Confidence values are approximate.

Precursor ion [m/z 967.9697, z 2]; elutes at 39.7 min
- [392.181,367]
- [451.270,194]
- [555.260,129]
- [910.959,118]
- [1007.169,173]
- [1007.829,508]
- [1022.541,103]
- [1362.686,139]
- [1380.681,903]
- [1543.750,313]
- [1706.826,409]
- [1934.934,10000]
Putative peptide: DLYYPNFAQEKDYLR
Probability: 90%
Modified residues: none
Chemical formula: C90H127N21O27
Precursor error: +2.0 ppm
Matched intensity: 93%
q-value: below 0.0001
Species: Flavobacterium johnsoniae
Neutral mass: 1933.925 Da
Annotated peaks: 1934.934 = parent; 1380.681 = y11; 1706.826 = y13; 392.181 = b3; 1543.750 = y12; 451.270 = y3; 1362.686 = y11-H2O; 1022.541 = y8

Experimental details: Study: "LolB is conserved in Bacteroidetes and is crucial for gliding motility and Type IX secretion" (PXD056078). Sample species: Flavobacterium johnsoniae. Outer membrane fractions of Flavobacterium johnsoniae wild type and lolA1 or lolB1 deletion strains grown in rich CYE medium were compared by label-free proteomics. The aim was to see which outer membrane proteins and lipoproteins, especially gliding and Type IX secretion components, depend on LolA1 and LolB1. Digestion of the proteins employed trypsin. Measurements were performed with timsTOF Pro as the instrument.